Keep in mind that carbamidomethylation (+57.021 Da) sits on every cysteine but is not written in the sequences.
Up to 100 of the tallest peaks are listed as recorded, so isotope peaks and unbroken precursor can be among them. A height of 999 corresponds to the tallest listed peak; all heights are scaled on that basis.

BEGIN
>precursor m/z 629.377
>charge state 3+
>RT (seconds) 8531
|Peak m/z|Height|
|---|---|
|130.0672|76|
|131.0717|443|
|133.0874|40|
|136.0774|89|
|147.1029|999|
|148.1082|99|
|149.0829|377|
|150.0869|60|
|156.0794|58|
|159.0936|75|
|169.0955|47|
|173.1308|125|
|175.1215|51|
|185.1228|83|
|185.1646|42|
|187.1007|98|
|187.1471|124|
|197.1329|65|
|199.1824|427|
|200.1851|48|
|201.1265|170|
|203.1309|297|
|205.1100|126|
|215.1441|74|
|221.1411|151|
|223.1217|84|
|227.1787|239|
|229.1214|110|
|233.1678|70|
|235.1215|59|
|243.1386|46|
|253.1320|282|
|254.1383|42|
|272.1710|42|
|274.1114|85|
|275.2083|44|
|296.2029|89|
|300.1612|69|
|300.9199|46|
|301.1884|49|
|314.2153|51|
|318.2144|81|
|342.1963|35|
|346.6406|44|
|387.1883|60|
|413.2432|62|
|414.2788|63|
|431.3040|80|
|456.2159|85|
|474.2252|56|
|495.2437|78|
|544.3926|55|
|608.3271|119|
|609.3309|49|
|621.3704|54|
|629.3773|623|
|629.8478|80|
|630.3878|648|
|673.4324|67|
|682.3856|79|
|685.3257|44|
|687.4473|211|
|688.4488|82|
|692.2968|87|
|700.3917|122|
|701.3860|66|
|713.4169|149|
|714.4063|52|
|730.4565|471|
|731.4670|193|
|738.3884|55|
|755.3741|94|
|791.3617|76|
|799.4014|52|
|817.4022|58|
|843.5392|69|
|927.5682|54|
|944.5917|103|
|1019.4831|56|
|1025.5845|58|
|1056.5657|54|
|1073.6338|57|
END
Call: ILSISADIETIGEILK(+43.01)K, 70%; else ILSISADIETIGEILKK(+43.01), 20%
Protein match: Heterogeneous nuclear ribonucleoprotein K (HNRNPK, P61978); Residues: 87-103; Observed mass: 1885.109 Da
Identified fragments, taking the likeliest candidate: 318.2144 y_2, 431.3040 y_3, 544.3926 y_4, 673.4324 y_5, 730.4565 y_6, 843.5392 y_7, 944.5917 y_8, 1073.6338 y_9, 227.1787 b_2, 314.2153 b_3, 700.3917 b_7, 301.1884 y_2-NH3, 414.2788 y_3-NH3, 927.5682 y_8-NH3, 296.2029 b_3-H2O, 682.3856 b_7-H2O, 199.1824 a_2, 629.3773 precursor+++, 300.1612 int(ADI), 413.2432 int(IGEI), 200.1851 a_2 isotope

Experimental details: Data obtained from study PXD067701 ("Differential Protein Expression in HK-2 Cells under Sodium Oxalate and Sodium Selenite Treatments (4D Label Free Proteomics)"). Sample organism: Homo sapiens. The protease used was trypsin. Tandem mass spectra were obtained on Q Exactive by means of HCD fragmentation.